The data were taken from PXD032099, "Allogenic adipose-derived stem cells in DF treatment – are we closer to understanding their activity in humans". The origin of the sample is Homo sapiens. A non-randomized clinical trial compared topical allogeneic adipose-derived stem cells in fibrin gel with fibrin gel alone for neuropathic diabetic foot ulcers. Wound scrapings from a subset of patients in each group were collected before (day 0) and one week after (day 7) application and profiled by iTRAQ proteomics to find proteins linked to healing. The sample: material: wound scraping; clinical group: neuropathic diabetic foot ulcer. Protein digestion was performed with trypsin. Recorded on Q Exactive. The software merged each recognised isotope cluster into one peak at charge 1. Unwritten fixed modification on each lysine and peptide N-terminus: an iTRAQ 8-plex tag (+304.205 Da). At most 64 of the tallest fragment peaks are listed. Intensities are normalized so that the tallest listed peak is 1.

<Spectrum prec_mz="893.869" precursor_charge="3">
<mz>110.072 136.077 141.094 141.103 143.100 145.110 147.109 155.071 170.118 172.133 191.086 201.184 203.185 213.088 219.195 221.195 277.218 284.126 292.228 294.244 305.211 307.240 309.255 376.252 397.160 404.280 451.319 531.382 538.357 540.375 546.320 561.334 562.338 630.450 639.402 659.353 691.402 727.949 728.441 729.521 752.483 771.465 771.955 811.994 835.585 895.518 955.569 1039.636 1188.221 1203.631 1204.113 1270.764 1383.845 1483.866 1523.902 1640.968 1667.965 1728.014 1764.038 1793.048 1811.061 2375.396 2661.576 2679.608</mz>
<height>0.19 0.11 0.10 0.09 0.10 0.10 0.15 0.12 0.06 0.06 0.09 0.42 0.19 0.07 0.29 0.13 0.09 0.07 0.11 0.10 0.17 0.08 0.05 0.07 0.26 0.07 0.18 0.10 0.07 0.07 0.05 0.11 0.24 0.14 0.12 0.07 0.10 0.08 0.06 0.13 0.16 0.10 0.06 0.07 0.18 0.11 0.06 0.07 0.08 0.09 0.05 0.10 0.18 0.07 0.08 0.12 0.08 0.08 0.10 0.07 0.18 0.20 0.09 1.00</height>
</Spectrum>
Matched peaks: 376.252 = b1, 451.319 = y1, 538.357 = y2, 561.334 = y8-NH3²⁺, 639.402 = y3, 691.402 = b4, 727.949 = b8²⁺, 752.483 = y4, 771.465 = b9²⁺, 811.994 = b10-H2O²⁺, 955.569 = b13-H2O²⁺, 1039.636 = y7, 1270.764 = b6, 1383.845 = b7, 1523.902 = b9-H2O, 1640.968 = b10, 1728.014 = b11, 1811.061 = b12-H2O, 2679.608 = p
ID: ASLDKFLASVSTVLTSK - 99%
Formula: C100[13C]21H207N28[15N]3O35; Calculated mass: 2678.5986 Da; Intensity explained: 36%; Backbone bonds with an ion: 12 of 16; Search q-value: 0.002; Organism: Homo sapiens; Neutral mass: 2678.585 Da; Cleavage: one end was not made by the enzyme; Stretches of unproven order: S2-D4, K5-F6, T12-V13